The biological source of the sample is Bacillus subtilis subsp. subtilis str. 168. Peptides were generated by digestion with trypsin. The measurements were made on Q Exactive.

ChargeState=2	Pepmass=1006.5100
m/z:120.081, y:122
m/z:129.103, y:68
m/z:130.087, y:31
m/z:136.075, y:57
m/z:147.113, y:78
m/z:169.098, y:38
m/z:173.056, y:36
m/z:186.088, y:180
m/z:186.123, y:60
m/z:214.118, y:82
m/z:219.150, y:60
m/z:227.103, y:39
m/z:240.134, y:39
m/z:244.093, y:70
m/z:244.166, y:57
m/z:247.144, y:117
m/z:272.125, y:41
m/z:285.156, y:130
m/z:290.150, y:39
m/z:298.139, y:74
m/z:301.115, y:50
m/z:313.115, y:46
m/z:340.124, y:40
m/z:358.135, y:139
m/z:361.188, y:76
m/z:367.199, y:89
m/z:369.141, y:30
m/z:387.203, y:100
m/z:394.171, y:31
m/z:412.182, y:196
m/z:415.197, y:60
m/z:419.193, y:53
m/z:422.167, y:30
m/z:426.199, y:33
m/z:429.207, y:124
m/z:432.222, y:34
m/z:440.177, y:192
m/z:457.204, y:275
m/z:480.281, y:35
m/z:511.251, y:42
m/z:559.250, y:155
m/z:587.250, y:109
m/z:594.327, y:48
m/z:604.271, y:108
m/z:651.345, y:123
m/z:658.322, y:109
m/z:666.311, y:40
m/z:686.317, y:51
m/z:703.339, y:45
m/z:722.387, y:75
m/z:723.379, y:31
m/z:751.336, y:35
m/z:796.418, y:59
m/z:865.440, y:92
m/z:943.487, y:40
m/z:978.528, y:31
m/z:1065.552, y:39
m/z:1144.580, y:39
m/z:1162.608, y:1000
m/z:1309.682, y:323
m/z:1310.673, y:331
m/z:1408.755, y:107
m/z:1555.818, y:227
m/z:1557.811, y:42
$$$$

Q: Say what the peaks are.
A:
- 147.11: y1 +K
- 367.20: y3 +GY
- 480.28: y4 +I
- 594.33: y5 +N
- 651.35: y6 +G
- 722.39: y7 +A
- 865.44: y8 +E(+14.02)
- 978.53: y9 +L
- 1065.55: y10 +S
- 1162.61: y11 +P
- 1309.68: y12 +F
- 1408.76: y13 +V
- 1555.82: y14 +F
- 173.06: b2 +GD
- 244.09: b3 +A
- 358.14: b4 +N
- 457.20: b5 +V
- 604.27: b6 +F
- 703.34: b7 +V
- 129.10: y1-H2O
- 130.09: y1-NH3
- 340.12: b4-H2O
- 440.18: b5-NH3
- 587.25: b6-NH3
- 686.32: b7-NH3
- 429.21: a5
- 186.09: int AN
- 186.12: int NV-CO
- 214.12: int NV
- 219.15: int VF-CO
- 247.14: int VF
- 272.13: int E(+14.02)AG
- 285.16: int ANV
- 301.12: int DAN
- 361.19: int NVF
- 432.22: int ANVF
- 120.08: imm(F)
- 136.08: imm(Y)

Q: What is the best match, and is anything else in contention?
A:
- GDANVFVFPSLE(+14.02)AGNIGYK (good)

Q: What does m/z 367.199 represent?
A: Identity of m/z 367.199: y3 - the last 3 residues (GYK), charge 1+.

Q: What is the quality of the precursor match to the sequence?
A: Theory gives m/z 1006.5098; the error is then +0.2 ppm.

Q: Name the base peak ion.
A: The m/z 1162.608 peak is y11, meaning the last 11 residues (PSLEAGNIGYK), charge 1+.